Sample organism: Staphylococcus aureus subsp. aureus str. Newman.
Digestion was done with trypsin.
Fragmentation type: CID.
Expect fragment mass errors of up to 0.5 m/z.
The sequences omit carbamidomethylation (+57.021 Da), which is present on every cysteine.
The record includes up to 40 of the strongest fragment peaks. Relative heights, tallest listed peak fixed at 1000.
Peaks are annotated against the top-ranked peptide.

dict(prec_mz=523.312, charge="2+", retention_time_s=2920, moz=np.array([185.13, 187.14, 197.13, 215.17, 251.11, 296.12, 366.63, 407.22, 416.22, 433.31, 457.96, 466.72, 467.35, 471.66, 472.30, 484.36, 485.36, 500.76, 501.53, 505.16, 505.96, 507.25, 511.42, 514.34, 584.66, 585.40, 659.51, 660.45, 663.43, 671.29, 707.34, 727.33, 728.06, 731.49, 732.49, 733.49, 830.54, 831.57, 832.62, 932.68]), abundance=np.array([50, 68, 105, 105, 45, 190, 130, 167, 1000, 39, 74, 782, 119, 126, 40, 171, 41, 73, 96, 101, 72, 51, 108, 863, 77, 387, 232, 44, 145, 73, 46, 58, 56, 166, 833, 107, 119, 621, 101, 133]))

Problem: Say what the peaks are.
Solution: y1 185.13, a2 187.14, b2-H2O 197.13, b2 215.17, b3-H2O 296.12, y5(2+) 366.63, y6(2+) 416.22, a4 433.31, y7-H2O(2+) 457.96, y7(2+) 466.72, y3 484.36, y3 iso1 485.36, p-H2O(2+) 514.34, y4 585.40, b6-H2O 707.34, y5 732.49, y5 iso1 733.49, y6 831.57, y6 iso1 832.62, y7 932.68

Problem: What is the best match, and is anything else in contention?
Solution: ITVFTYK(+8)R(+10)
Probability: 99%

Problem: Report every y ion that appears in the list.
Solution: y1, y3, y4, y5, y6 and y7.

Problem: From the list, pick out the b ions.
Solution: b2.

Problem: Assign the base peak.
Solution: That peak, m/z 416.22, is y6(2+): the last 6 residues (VFTYKR), charge 2+.